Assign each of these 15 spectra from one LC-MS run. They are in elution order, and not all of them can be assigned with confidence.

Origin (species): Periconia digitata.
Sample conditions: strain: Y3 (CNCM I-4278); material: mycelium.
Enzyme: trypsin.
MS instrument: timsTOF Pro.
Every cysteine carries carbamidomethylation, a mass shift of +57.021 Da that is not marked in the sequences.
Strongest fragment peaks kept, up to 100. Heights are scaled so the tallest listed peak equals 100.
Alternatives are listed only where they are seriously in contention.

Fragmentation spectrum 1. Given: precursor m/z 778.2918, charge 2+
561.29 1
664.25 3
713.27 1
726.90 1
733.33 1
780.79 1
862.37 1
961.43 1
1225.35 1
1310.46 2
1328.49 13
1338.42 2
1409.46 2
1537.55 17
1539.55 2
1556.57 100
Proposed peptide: NNPSEVEGDDDLAK, carrying an iron(III) ion in place of three protons (+52.911 Da) at an undetermined site [0.40]; alternatively something else [0.60]
Precursor neutral mass: 1554.569 Da
Annotated peaks: 561.29 y5; 733.33 y7; 862.37 y8; 961.43 y9; 664.25 y12 2+; 1225.35 b11; 1338.42 b12; 1409.46 b13; 1310.46 y12-NH3

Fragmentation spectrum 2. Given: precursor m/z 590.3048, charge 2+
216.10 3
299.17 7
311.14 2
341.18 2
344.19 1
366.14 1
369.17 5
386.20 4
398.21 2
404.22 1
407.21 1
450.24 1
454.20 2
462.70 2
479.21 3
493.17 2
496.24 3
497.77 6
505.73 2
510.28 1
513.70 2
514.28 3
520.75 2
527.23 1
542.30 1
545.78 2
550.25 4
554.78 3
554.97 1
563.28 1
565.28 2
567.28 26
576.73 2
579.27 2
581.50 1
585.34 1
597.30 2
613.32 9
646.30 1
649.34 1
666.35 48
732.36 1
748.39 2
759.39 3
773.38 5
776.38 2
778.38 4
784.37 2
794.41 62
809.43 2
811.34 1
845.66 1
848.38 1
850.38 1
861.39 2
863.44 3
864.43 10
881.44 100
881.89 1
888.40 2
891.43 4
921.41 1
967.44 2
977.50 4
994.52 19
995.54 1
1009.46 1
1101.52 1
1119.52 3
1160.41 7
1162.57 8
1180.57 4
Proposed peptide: ANISQVYTQR [0.99]
Precursor neutral mass: 1178.595 Da
Cleavage: one end was not made by the enzyme
Annotated peaks: 404.22 y3; 567.28 y4; 666.35 y5; 794.41 y6; 881.44 y7; 994.52 y8; 497.77 y8 2+; 554.78 y9 2+; 299.17 b3; 386.20 b4; 613.32 b6; 776.38 b7; 550.25 y4-NH3; 863.44 y7-H2O; 977.50 y8-NH3; 545.78 y9-H2O 2+; 369.17 b4-NH3; 496.24 b5-H2O; 748.39 a7; 216.10 int(SQ)

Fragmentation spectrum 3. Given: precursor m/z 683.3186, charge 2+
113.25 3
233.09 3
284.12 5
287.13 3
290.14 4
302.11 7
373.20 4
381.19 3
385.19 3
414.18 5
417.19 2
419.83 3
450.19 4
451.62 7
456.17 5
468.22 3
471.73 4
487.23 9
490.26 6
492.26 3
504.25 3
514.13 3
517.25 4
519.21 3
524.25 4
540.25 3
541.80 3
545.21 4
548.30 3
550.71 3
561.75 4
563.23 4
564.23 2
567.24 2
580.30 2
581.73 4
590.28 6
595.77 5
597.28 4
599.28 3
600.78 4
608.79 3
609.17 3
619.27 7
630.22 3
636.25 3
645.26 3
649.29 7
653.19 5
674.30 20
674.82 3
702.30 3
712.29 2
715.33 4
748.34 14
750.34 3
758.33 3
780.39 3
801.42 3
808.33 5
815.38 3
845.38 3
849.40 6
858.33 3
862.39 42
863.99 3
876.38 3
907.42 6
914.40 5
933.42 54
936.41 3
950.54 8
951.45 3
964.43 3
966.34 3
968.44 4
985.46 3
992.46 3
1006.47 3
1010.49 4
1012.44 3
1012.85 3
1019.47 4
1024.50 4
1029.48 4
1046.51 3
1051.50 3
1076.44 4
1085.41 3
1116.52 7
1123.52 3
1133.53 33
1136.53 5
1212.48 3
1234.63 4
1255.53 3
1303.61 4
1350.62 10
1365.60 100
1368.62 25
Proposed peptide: MTSLANEETVDR [0.99]
Precursor neutral mass: 1364.623 Da
Cleavage: one end was not made by the enzyme
Annotated peaks: 490.26 y4; 748.34 y6; 862.39 y7; 933.42 y8; 1046.51 y9; 1133.53 y10; 504.25 b5; 876.38 b8; 1029.48 y9-NH3; 1116.52 y10-NH3; 608.79 y11-H2O 2+; 302.11 b3-H2O

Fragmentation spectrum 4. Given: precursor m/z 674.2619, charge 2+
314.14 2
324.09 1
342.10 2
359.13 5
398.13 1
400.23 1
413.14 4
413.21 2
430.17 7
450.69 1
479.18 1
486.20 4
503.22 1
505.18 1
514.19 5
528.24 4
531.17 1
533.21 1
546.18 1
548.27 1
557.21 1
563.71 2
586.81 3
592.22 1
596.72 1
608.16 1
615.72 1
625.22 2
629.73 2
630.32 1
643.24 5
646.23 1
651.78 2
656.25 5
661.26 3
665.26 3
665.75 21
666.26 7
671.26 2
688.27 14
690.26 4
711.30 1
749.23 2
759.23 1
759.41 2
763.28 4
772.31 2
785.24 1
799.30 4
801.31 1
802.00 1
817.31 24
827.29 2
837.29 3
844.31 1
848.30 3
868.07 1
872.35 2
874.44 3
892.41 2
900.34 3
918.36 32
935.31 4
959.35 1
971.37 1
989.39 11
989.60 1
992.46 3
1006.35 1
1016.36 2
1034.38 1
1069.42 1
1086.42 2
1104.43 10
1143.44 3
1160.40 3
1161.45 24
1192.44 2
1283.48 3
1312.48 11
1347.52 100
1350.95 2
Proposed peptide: WGDATECDVASH [0.99]
Precursor neutral mass: 1346.509 Da
Cleavage: one end was not made by the enzyme
Annotated peaks: 314.14 y3; 413.21 y4; 528.24 y5; 688.27 y6; 817.31 y7; 918.36 y8; 989.39 y9; 1104.43 y10; 1161.45 y11; 359.13 b3; 430.17 b4; 935.31 b8; 1034.38 b9; 1192.44 b11; 799.30 y7-H2O; 900.34 y8-H2O; 450.69 y8-H2O 2+; 971.37 y9-H2O; 486.20 y9-H2O 2+; 1086.42 y10-H2O; 1143.44 y11-H2O; 1016.36 b9-H2O; 665.26 parent-H2O 2+; 665.75 parent-NH3 2+; 1347.52 parent

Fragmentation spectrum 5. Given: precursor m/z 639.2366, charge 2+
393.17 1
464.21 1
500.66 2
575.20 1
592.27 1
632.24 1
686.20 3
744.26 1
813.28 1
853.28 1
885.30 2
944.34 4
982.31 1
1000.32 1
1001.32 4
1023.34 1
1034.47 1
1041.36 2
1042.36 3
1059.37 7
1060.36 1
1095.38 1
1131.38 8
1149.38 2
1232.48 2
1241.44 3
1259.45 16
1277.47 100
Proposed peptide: FADAEVQADMK, carrying an iron(III) ion in place of three protons (+52.911 Da) at an undetermined site [0.90]
Precursor neutral mass: 1276.459 Da
Annotated peaks: 393.17 y3; 592.27 y5; 944.34 y8; 1059.37 y9; 686.20 b6; 885.30 b8; 1000.32 b9; 1131.38 b10; 1041.36 y9-H2O; 1042.36 y9-NH3; 982.31 b9-H2O

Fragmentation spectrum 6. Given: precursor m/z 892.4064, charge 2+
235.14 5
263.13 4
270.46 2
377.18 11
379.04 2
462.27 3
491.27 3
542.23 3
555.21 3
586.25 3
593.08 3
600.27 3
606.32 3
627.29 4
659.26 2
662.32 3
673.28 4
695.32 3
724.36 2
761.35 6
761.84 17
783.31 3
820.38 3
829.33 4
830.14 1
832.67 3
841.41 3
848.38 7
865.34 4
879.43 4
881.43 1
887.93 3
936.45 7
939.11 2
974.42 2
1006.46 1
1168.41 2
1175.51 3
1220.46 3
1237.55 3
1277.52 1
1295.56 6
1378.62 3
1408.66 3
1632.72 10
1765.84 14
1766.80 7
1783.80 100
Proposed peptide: YVNIGDGEGTGQGQNFK [0.90]
Precursor neutral mass: 1782.798 Da
Cleavage: one end was not made by the enzyme
Annotated peaks: 879.43 y8; 936.45 y9; 1237.55 y12; 761.35 y15 2+; 377.18 b3; 662.32 b6; 848.38 b8; 1006.46 b10; 1277.52 y13-NH3; 695.32 y14-H2O 2+; 235.14 a2; 820.38 a8

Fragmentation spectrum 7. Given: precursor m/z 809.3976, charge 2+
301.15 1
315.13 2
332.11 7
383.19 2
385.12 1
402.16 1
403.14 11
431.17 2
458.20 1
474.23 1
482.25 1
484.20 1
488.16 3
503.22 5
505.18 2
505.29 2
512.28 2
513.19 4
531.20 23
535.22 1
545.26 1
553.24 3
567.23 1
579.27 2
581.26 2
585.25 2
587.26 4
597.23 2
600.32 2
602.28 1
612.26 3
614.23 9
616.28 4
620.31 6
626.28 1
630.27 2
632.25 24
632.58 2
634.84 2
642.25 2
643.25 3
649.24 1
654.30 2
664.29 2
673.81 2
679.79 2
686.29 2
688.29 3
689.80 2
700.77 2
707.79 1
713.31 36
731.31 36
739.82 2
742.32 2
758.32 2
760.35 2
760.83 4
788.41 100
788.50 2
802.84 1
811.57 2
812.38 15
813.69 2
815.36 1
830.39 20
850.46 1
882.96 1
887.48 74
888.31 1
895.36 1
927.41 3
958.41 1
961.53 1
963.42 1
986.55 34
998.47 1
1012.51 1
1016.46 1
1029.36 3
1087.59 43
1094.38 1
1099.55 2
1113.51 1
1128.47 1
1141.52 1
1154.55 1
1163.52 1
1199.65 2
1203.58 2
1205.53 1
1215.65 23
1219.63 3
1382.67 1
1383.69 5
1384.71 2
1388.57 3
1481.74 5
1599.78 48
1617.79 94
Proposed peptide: TDDAQTVVPADVSTAK [0.99]
Precursor neutral mass: 1616.781 Da
Annotated peaks: 505.29 y5; 620.31 y6; 788.41 y8; 887.48 y9; 986.55 y10; 1087.59 y11; 1215.65 y12; 332.11 b3; 403.14 b4; 531.20 b5; 632.25 b6; 731.31 b7; 830.39 b8; 998.47 b10; 1113.51 b11; 634.84 y13-H2O 2+; 1383.69 y14-H2O; 513.19 b5-H2O; 614.23 b6-H2O; 713.31 b7-H2O; 812.38 b8-H2O; 1617.79 parent; 315.13 int(DAQ)

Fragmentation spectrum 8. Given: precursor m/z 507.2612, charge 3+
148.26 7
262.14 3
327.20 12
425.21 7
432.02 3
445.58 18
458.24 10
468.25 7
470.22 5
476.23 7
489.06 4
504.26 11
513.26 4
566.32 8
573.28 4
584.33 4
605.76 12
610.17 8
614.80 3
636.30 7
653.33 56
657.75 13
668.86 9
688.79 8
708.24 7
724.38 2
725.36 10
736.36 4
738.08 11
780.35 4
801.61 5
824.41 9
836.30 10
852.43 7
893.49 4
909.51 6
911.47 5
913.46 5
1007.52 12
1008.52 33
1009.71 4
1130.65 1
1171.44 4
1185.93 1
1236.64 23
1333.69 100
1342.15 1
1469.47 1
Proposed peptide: ADPTKPSGLDLYSR [0.85]; alternatively something else [0.15]
Precursor neutral mass: 1518.762 Da
Cleavage: one end was not made by the enzyme
Annotated peaks: 425.21 y3; 653.33 y5; 1007.52 y9; 504.26 y9 2+; 636.30 y5-NH3; 736.36 b8-H2O; 327.20 int(PTK)

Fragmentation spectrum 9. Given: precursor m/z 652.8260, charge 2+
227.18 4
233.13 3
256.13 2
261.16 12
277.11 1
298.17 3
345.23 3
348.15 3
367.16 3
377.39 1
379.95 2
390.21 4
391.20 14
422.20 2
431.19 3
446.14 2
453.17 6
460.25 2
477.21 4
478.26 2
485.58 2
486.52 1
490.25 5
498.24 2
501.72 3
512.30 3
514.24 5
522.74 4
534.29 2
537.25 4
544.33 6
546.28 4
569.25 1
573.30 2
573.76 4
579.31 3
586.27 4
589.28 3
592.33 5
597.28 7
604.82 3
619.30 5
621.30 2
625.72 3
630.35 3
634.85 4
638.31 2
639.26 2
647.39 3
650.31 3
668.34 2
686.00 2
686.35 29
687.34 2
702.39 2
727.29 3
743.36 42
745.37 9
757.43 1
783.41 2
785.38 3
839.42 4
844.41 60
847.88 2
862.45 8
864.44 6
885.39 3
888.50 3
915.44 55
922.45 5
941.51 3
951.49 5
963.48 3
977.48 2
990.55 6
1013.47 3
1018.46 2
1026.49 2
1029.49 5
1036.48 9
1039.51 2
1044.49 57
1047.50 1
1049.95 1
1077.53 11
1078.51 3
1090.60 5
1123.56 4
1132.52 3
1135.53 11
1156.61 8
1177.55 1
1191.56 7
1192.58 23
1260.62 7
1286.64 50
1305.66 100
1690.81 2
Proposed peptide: IFEATGPEDAVR [0.99]
Precursor neutral mass: 1303.637 Da
Cleavage: one end was not made by the enzyme
Annotated peaks: 345.23 y3; 460.25 y4; 589.28 y5; 686.35 y6; 743.36 y7; 844.41 y8; 915.44 y9; 1044.49 y10; 1191.56 y11; 261.16 b2; 390.21 b3; 619.30 b6; 668.34 y6-H2O; 1026.49 y10-H2O; 514.24 y10-NH3 2+; 1013.47 b10-H2O; 256.13 int(TGP); 348.15 int(FEA)

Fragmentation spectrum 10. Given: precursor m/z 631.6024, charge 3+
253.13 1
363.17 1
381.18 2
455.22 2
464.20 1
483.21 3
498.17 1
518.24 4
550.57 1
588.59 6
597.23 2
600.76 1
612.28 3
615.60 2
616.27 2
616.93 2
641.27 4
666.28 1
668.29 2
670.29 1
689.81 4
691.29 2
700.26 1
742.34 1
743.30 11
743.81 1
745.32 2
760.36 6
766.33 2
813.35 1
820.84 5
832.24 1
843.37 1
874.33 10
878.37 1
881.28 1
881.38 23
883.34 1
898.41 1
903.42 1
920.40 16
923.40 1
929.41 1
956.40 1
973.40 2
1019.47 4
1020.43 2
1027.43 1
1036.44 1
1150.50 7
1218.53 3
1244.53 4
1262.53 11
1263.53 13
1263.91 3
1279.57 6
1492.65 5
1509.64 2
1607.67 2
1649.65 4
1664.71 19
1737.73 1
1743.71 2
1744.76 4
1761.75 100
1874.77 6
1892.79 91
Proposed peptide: MPARSGTSGSSMNTSTSFS [0.50]; alternatively something else [0.50]
Precursor neutral mass: 1891.785 Da
Annotated peaks: 1664.71 y17; 1761.75 y18; 881.38 y18 2+; 1019.47 b11; 1150.50 b12; 820.84 b17 2+; 1744.76 y18-NH3

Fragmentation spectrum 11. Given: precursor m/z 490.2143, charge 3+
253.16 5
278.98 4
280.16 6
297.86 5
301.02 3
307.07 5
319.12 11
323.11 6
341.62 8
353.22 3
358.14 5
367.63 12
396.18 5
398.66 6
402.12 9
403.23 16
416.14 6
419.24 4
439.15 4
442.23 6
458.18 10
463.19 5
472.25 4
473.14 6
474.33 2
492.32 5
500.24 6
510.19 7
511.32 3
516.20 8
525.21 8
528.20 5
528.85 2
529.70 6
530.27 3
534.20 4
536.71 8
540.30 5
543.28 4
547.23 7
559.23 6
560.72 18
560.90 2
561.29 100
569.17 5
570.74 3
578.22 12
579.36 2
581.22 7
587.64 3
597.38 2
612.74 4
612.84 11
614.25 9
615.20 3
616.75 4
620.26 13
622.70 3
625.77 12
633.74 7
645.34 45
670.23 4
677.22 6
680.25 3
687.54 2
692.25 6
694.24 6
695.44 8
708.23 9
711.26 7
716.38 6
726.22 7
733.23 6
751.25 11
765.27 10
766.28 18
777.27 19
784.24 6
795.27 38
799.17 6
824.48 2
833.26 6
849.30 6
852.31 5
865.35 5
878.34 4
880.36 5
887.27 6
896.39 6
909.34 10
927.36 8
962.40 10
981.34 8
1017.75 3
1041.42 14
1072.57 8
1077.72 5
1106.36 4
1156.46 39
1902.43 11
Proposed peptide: TVIPDESIASVER with an iron(III) ion in place of three protons (+52.911 Da); the site is not settled [0.90]
Precursor neutral mass: 1467.621 Da
Annotated peaks: 403.23 y3; 561.29 y5; 529.70 y9 2+; 578.22 y10 2+; 708.23 b6; 795.27 b7; 472.25 y4-H2O; 543.28 y5-H2O; 625.77 y11-H2O 2+; 777.27 b7-H2O

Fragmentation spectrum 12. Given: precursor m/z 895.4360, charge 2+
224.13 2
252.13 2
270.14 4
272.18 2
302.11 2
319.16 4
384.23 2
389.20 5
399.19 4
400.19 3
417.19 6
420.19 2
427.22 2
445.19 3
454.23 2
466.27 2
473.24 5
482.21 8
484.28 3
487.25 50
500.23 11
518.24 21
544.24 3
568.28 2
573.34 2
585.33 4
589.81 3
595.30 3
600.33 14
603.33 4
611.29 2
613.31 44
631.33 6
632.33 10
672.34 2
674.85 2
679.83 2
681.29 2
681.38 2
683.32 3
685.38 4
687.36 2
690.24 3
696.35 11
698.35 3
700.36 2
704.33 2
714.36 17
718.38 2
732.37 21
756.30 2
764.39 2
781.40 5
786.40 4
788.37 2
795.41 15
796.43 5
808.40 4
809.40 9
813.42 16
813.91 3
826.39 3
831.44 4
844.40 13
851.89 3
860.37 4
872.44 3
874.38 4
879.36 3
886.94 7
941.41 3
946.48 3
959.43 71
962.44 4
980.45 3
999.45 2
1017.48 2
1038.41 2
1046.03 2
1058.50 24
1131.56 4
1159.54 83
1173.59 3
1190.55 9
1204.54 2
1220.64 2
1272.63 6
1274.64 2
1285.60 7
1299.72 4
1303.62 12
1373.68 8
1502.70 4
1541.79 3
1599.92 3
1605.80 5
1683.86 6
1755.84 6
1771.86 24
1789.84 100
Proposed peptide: SSIETITVDEDLPADGK [0.99]
Precursor neutral mass: 1788.857 Da
Cleavage: one end was not made by the enzyme
Annotated peaks: 319.16 y3; 487.25 y5; 600.33 y6; 844.40 y8; 959.43 y9; 1058.50 y10; 1159.54 y11; 1272.63 y12; 1373.68 y13; 687.36 y13 2+; 1502.70 y14; 808.40 y15 2+; 417.19 b4; 518.24 b5; 631.33 b6; 732.37 b7; 831.44 b8; 946.48 b9; 1190.55 b11; 1303.62 b12; 826.39 y8-H2O; 941.41 y9-H2O; 270.14 b3-H2O; 399.19 b4-H2O; 500.23 b5-H2O; 613.31 b6-H2O; 714.36 b7-H2O; 813.42 b8-H2O; 1285.60 b12-H2O; 389.20 a4; 886.94 parent-NH3 2+; 445.19 int(TVDE)

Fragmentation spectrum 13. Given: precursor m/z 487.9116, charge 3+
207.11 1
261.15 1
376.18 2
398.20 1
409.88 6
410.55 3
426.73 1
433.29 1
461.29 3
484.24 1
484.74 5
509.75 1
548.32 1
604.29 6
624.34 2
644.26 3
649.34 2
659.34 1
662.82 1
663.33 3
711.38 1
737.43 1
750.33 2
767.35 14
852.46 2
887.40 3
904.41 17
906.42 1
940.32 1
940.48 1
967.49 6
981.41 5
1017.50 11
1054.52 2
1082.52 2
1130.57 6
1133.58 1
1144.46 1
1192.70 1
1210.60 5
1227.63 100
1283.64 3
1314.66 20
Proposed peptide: FSPLLHYLDDNK [0.99]
Precursor neutral mass: 1460.713 Da
Cleavage: one end was not made by the enzyme
Annotated peaks: 261.15 y2; 376.18 y3; 604.29 y5; 767.35 y6; 904.41 y7; 1017.50 y8; 1130.57 y9; 1227.63 y10; 1314.66 y11; 750.33 y6-NH3; 1210.60 y10-NH3; 207.11 a2; 624.34 int(PLLHY); 737.43 int(PLLHYL)

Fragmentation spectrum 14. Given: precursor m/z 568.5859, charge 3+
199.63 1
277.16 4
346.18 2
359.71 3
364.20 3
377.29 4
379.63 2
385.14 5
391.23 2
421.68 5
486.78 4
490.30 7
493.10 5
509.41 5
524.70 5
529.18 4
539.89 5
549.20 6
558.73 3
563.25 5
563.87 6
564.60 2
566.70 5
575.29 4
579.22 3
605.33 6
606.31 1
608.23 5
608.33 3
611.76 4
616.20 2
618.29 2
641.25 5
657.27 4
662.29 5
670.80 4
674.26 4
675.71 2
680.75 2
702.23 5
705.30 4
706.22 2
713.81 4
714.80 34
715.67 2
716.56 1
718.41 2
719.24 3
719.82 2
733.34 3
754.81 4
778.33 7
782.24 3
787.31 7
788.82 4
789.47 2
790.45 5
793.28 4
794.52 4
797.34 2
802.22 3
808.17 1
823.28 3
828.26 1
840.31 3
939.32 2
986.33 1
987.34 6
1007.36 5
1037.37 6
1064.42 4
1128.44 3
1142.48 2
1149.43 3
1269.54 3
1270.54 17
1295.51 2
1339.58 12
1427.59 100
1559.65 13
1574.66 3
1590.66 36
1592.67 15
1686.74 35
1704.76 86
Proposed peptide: IYSAPGGSEALDVLMK and an iron(III) ion in place of three protons (+52.911 Da), position not fixed by the fragments [0.90]
Precursor neutral mass: 1702.736 Da
Annotated peaks: 391.23 y3; 490.30 y4; 605.33 y5; 718.41 y6; 359.71 y6 2+; 789.47 y7; 1269.54 y12; 670.80 y13 2+; 1427.59 y14; 1590.66 y15; 277.16 b2; 733.34 b8; 986.33 b10; 662.29 y13-NH3 2+; 705.30 y14-H2O 2+; 787.31 y15-NH3 2+; 346.18 b3-H2O; 1295.51 b13-H2O

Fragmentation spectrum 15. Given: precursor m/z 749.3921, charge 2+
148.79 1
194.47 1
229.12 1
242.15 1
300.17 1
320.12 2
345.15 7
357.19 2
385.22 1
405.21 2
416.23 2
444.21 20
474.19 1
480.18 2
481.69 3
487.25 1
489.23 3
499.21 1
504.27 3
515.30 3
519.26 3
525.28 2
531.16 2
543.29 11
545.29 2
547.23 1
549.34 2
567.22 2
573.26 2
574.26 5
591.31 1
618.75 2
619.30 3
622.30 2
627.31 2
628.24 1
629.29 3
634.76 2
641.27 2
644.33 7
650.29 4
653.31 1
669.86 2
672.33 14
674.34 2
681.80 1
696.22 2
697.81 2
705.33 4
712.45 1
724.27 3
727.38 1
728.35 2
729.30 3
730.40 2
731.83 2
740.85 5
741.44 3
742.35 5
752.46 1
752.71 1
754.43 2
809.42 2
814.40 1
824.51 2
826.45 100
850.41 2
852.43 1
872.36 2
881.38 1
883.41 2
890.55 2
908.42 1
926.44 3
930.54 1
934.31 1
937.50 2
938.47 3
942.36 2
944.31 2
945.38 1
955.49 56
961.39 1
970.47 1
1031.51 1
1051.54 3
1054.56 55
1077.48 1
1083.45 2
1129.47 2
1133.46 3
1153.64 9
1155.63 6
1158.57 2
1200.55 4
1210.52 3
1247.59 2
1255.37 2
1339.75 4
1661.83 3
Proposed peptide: SAWVVEPPLWGTR [0.90]
Precursor neutral mass: 1496.770 Da
Cleavage: one end was not made by the enzyme
Annotated peaks: 519.26 y4; 826.45 y7; 955.49 y8; 1054.56 y9; 1153.64 y10; 345.15 b3; 444.21 b4; 543.29 b5; 672.33 b6; 809.42 y7-NH3; 938.47 y8-NH3; 525.28 b5-H2O; 300.17 int(LW); 357.19 int(AWV); 385.22 int(WVV)